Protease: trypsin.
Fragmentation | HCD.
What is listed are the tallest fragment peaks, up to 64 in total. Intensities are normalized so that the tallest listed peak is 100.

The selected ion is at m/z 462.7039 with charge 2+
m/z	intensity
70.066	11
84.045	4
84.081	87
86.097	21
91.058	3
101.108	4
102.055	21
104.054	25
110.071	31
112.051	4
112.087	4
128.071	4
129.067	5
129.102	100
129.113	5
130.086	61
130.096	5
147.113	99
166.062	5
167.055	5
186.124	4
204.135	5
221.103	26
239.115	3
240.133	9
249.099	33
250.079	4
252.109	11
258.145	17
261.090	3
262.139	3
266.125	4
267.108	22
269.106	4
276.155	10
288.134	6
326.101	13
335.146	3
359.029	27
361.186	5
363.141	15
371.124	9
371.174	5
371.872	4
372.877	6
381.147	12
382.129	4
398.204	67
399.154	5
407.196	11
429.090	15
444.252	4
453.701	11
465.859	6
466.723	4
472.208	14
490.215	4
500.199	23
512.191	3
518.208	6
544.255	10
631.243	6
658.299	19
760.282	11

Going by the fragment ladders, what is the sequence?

Since the precursor at m/z 462.7039 has charge 2+, its neutral mass is 923.393 Da.

y-ion ladder, read starting at the C-terminus, from H2O plus a proton (19.018):
y1 147.113: +128.095 = K
y2 276.155: +129.042 = E
y3 407.196: +131.041 = M
y4 544.255: +137.059 = H
y5 658.299: +114.044 = N
Remaining mass between the last y ion and MH+: 266.10 = a gap that could be E + H

b ladder from the N-terminus, baseline proton = 1.007:
b2 267.108: +266.101 = a gap that could be E + H
b3 381.147: +114.039 = N
b4 518.208: +137.061 = H
Last b ion to MH+ minus water: 388.18 = an unassigned stretch

Result: [266.101]NHMEK, incomplete where a mass is shown.

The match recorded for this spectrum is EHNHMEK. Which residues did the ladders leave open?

EH accounts for the 266.101 gap (calc. 266.102).
Whole peptide: calculated 923.392 Da, measured 923.393.

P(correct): 99%
Ion assignments: imm(E-H2O) (84.045), imm(K-NH3) (84.081), imm(K) (101.108), a1 (102.055), imm(M) (104.054), imm(H) (110.071), y1-H2O (129.102), y1-NH3 (130.086), y1 (147.113), a2 (239.115), b2-H2O (249.099), internal HN (252.109), y2-H2O (258.145), internal ME (261.090), b2 (267.108), internal HM (269.106), y2 (276.155), b3-H2O (363.141), b3 (381.147), y3 (407.196), p-H2O(2+) (453.701), a4 (490.215), b4-H2O (500.199), internal NHME (512.191), b4 (518.208), y4 (544.255), b5-H2O (631.243), y5 (658.299), b6-H2O (760.282)